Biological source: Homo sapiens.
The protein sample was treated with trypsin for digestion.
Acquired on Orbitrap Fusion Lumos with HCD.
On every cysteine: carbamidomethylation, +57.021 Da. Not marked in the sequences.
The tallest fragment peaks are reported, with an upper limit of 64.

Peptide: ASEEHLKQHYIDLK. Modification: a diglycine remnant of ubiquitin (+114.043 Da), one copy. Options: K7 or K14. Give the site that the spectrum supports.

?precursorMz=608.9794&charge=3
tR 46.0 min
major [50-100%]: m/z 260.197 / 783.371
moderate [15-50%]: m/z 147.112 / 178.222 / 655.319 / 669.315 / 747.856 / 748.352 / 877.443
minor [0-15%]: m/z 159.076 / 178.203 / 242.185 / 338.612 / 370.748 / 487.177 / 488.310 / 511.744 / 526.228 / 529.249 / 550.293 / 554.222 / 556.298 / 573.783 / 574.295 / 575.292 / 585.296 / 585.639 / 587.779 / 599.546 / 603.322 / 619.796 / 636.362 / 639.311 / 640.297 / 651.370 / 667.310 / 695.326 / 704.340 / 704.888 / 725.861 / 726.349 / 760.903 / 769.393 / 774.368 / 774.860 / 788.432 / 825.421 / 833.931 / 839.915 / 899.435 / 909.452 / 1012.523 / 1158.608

The fragment evidence, y1 at 147.112, y2 at 260.197 and b12^2 at 783.371, agrees with K7 but not with K14. Modification site K7, peptide ASEEHLK[+114.0429]QHYIDLK.

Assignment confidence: confident
Peak identities:
783.371,b12^2
260.197,y2
147.112,y1
669.315,b10^2
877.443,y13^2
651.370,y5
704.888,y10^2
774.860,b12-NH3^2
909.452,b7
554.222,b5
636.362,y9^2
833.931,y12^2
587.779,b9^2
667.310,b6
526.228,a5
788.432,y6
774.368,b12-H2O^2
585.296,y13^3
725.861,b11^2
839.915,b13^2
488.310,y4
760.903,y11-NH3^2
825.421,y12-NH3^2
242.185,y2-H2O
1158.608,y8
639.311,a6
159.076,b2